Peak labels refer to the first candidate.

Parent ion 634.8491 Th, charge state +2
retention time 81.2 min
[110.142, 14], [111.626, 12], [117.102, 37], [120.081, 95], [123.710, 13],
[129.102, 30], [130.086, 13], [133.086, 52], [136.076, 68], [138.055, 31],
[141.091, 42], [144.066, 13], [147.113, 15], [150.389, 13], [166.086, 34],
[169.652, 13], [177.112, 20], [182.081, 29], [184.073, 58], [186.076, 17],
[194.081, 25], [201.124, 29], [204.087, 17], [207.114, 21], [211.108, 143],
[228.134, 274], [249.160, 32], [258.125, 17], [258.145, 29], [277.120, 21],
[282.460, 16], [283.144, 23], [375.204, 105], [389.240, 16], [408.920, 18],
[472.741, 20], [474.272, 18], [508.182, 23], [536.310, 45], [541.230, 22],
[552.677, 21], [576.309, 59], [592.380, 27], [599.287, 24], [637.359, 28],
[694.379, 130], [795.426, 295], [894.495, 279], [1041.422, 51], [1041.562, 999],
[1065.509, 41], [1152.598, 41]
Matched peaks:
- y9+, 1041.562
- y7+, 795.426
- y8+, 894.495
- b2+, 228.134
- b2-NH3+, 211.108
- y6+, 694.379
- b3+, 375.204
- immonium F, 120.081
- y10-H2O++, 576.309
- y4+, 536.310
- y10-NH3+, 1152.598
- y1-H2O+, 129.102
- y2-H2O+, 258.145
- int(VT), 201.124
- y5+, 637.359
- b4+, 474.272
- y3+, 389.240
- y1+, 147.113
- y1-NH3+, 130.086
Plausible peptides:
#1 VQFVTGTFIEK [0.99]
Precursor mass error: +1.9 ppm | Cleavages seen: 8 of 10 | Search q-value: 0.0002 | Observed mass: 1267.684 Da

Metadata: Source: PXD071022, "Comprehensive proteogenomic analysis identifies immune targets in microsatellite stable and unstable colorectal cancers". The specimen is from Homo sapiens. Conditions of this sample: material: primary tumor tissue (colon); clinical group: gastrointestinal stromal tumor; extract: HLA class I peptides (W6/32 immunoprecipitation). The experiment did not involve protease digestion of the sample. MS instrument: Orbitrap Ascend.